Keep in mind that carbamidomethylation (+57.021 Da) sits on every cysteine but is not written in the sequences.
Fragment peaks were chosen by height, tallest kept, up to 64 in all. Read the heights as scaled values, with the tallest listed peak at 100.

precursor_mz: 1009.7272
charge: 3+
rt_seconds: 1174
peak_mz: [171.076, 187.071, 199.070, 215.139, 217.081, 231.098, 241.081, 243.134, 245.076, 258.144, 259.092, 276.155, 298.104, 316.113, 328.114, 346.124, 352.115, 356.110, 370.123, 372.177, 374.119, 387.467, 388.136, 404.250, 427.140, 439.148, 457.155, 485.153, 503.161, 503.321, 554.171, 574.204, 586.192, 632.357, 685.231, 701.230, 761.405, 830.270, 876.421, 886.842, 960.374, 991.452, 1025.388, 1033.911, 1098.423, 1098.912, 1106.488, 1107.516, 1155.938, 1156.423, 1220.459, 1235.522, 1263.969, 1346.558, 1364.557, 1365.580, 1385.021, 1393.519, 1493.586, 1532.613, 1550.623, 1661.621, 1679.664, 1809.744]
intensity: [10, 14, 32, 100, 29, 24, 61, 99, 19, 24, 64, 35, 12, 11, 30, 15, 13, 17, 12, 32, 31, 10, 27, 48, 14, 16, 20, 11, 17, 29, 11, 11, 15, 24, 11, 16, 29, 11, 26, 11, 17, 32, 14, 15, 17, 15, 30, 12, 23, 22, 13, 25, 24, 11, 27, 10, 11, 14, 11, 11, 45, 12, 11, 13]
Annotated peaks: 187.07 is EG internal; 199.07 is ES-H2O internal; 215.14 is a2; 217.08 is ES internal; 231.10 is EE-CO internal; 241.08 is EE-H2O internal; 243.13 is b2; 245.08 is EN[Deamidated] internal; 258.14 is y2-H2O; 259.09 is EE internal; 276.16 is y2; 298.10 is EEG-H2O internal; 316.11 is EEG internal; 328.11 is EES-H2O internal; 346.12 is EES internal; 356.11 is EN[Deamidated]E-H2O internal; 370.12 is EEE-H2O internal; 372.18 is b3; 374.12 is EN[Deamidated]E internal; 388.14 is EEE internal; 404.25 is y3; 503.16 is EN[Deamidated]EE internal; 503.32 is y4; 632.36 is y5; 761.41 is y6; 876.42 is y7; 960.37 is y16-H2O^2+; 991.45 is y8; 1025.39 is y17-NH3^2+; 1033.91 is y17^2+; 1098.42 is y18^2+; 1106.49 is y9; 1155.94 is y19^2+; 1220.46 is y20^2+; 1235.52 is y10; 1263.97 is y21^2+; 1346.56 is y11-H2O; 1364.56 is y11; 1493.59 is y12; 1532.61 is y13-H2O; 1550.62 is y13; 1679.66 is y14
Top hit: IEEESEN[Deamidated]EEEEEGEEEDDDEEVKEK
Estimated probability: 95%
Mass error: +2.2 ppm; Matched intensity: 80%; Bond coverage: 20 of 24; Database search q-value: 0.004; Order taken from the database: I1-E2, E24-K25

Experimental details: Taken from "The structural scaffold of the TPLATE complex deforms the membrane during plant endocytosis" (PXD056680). Species sampled: Arabidopsis thaliana. The study determines the structure and flexibility of the plant TPLATE endocytic complex by integrative structural approaches including crosslinking mass spectrometry. enzyme=trypsin.